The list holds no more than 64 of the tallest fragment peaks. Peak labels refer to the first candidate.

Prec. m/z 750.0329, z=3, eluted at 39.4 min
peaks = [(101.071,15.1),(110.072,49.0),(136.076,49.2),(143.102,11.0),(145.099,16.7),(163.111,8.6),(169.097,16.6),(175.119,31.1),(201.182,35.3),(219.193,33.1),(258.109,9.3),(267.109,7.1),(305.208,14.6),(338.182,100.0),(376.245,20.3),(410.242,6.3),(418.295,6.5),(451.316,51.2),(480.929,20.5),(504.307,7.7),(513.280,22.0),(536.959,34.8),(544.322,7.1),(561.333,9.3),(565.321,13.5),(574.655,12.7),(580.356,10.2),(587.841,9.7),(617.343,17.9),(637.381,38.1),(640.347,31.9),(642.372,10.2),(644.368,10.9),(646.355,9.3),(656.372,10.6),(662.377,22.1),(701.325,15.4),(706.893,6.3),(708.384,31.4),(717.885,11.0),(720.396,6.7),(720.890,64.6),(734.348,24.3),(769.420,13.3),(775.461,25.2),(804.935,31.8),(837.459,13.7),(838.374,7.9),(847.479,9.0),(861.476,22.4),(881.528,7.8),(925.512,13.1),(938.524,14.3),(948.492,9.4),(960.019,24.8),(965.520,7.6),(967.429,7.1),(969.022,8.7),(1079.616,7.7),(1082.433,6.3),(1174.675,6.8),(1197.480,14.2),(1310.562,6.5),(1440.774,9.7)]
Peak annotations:
ion	m/z
y2	338.182
immonium Y	136.076
immonium H	110.072
y1	175.119
b5	775.461
b4	662.377
b1	376.245
y5	701.325
immonium Q	101.071
b6	938.524
y9	1197.480
b4-H2O	644.368
b3	561.333
b2	504.307
y7	967.429
y10	1310.562
Top hit: (itraq8)-AQGTLYIDDEHTFDYR
ID confidence: confident
Formula: C93[13C]7H146N25[15N]O33
Calculated mass: 2247.0751 Da
Matched intensity: 33%
Cleavages seen: 11 of 15
Species: Penaeus vannamei
Observed mass: 2247.077 Da
Order taken from the database: E10-H11, T12-D14
Probable co-eluting peptide: (itraq8)-RLEAELASHEPAIQSVQEAGEK(itraq8), 4+, precursor 750.91. Ions: y1 451.316, y3 637.381, y5 837.459, y6 965.520, b8 1174.675, b10 1440.774

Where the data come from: Sample: Penaeus vannamei. The sample: material: hepatopancreas; treatment: white spot syndrome virus infection; time: 12 h post infection. The protease used was trypsin. Instrument = Q Exactive HF.